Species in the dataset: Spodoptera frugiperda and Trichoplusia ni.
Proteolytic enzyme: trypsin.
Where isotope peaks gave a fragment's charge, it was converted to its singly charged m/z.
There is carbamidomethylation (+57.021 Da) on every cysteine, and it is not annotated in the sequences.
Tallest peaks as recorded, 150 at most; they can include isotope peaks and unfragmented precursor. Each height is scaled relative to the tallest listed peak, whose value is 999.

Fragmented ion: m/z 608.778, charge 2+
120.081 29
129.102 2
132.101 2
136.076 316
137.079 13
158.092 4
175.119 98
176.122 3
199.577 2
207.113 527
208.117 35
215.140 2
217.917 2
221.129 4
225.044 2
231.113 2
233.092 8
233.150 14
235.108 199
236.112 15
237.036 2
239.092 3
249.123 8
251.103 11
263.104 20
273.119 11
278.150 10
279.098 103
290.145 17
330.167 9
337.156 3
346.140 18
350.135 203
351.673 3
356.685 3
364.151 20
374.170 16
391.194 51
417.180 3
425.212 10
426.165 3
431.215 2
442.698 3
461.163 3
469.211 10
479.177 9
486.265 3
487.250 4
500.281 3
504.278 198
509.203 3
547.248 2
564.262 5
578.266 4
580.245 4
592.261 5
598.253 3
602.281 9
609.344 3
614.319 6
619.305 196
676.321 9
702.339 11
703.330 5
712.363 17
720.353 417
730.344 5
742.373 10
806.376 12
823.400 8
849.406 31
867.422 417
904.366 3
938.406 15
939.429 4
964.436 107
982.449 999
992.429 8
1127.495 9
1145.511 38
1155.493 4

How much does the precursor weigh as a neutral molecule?
1215.541 Da. Working: subtract the proton mass 1.00728 from the m/z, then multiply by 2.

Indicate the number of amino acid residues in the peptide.
10 residues in total.

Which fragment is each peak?
Imm-F (120.081), Imm-Y (136.076), Imm-Y iso1 (137.079), y(1)-NH3 (158.092), y(1) (175.119), y(1) iso1 (176.122), a(2) (207.113), a(2) iso1 (208.117), internal-LT (215.140), internal-FT-CO (221.129), internal-FT-H2O (231.113), b(2) (235.108), b(2) iso1 (236.112), internal-FT (249.123), internal-YD-CO (251.103), internal-DF (263.104), y(2)-NH3 (273.119), internal-YD (279.098), y(2) (290.145), internal-TDL (330.167), internal-DFT-H2O (346.140), b(3) (350.135), y(6)-H2O^2 (351.673), internal-DFT (364.151), y(3)-NH3 (374.170), y(3) (391.194), y(7)-H2O^2 (425.212), internal-YDF (426.165), internal-TDLT (431.215), internal-DFTD (479.177), y(4)-H2O (486.265), y(4)-NH3 (487.250), y(4) (504.278), b(5)-H2O (580.245), b(5) (598.253), y(5)-NH3 (602.281), y(5) (619.305), y(6)-H2O (702.339), y(6)-NH3 (703.330), y(6) (720.353), y(7)-H2O (849.406), y(7) (867.422), y(8)-H2O (964.436), y(8) (982.449), y(9)-H2O (1127.495), y(9) (1145.511)

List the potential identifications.
AYDFTDLTDR
Assignment confidence: very strong, 99%

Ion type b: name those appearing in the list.
b2, b3 and b5.

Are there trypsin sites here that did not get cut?
The peptide contains none.